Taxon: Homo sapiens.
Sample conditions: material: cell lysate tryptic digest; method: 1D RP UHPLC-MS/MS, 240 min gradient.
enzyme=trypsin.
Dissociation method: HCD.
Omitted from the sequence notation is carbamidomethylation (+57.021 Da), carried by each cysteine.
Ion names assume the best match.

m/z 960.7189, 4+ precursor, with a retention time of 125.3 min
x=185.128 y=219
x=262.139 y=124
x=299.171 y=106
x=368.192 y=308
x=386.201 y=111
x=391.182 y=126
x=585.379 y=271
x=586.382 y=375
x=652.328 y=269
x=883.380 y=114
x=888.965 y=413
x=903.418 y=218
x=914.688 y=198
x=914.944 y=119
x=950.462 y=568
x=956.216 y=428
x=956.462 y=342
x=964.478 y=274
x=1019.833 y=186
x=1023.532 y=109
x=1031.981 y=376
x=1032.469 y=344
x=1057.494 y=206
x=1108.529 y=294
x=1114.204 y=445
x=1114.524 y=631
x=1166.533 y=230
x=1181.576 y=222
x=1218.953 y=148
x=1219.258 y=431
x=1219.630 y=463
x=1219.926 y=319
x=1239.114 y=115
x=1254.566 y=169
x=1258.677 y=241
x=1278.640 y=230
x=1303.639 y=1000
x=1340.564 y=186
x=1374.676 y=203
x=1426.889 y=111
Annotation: 262.139 is y2 +DK, 391.182 is y3 +E, 950.462 is y8, 1166.533 is y10 +SE, 883.380 is y16++, 1031.981 is y19++ +PLS, 1057.494 is y29+++, 1114.204 is y31+++ +GI, 185.128 is b2 +AI, 299.171 is b3 +N, 386.201 is b4 +S, 888.965 is b17++, 1019.833 is b30+++, 368.192 is b4-H2O, 956.216 is precursor-NH3++++, 956.462 is precursor-NH3++++ iso1
Interpretation: AINSLGIHVLDSSRPTDPLSHSSNSSSEPAMFIEDK picked at isotope +1
Match confidence: 0.75
Other possibilities: AINSLGIHVLDSSRPTDPLSHSSN[Deamidated]SSSEPAMFIEDK 0.15
The extra dalton could be deamidation or an isotope peak.
Protein match: ATPase WRNIP1 (WRNIP1, Q96S55)
Location: 392-427
Taxon: Homo sapiens
Precursor neutral mass: 3838.846 Da (M+1 peak)